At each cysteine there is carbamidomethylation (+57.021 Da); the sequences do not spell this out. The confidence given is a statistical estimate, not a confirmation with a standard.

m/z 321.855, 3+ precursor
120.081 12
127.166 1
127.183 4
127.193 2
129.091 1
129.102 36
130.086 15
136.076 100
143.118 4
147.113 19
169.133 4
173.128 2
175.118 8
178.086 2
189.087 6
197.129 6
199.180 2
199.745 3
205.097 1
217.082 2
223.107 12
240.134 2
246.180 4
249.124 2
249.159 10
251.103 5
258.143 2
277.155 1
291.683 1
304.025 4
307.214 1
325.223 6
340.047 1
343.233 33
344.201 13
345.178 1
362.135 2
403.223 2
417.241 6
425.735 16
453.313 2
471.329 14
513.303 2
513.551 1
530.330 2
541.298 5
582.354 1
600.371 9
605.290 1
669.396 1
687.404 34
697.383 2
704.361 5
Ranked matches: {"IYSEKPVK": 0.99}
Molecular formula: C45H74N10O13
Theoretical neutral mass: 962.5437 Da
Explained intensity: 81%
Bond coverage: 7 of 7
Protein match: Calpain-9 (Capn9, A0A2B4RM86)
Precursor neutral mass: 962.543 Da
Fragment matches:
  129.102 y1-18
  130.086 y1-17
  136.076 imm Y
  147.113 y1
  169.133 internal PV-28
  189.087 internal SE-28
  197.129 internal PV
  217.082 internal SE
  223.107 internal YS-28
  240.134 internal EK-18
  246.180 y2
  249.159 a2
  251.103 internal YS
  258.143 internal EK
  277.155 b2
  291.683 y5-18^2
  325.223 y3-18
  343.233 y3
  344.201 y6^2
  345.178 internal SEK
  425.735 y7^2
  471.329 y4
  600.371 y5
  669.396 y6-18
  687.404 y6

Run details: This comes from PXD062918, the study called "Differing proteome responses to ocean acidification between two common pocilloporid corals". Species: Stylophora pistillata. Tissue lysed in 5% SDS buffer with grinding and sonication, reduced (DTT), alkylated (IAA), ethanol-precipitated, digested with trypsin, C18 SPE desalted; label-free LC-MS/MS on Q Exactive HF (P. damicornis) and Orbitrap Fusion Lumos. Sample details: material: whole body tissue; treatment: seawater pCO2 ~480 ppm (control); time: 62 days; medium: seawater at 28 C; method: Q Exactive HF, label-free. Digest: trypsin. Fragmentation method: HCD.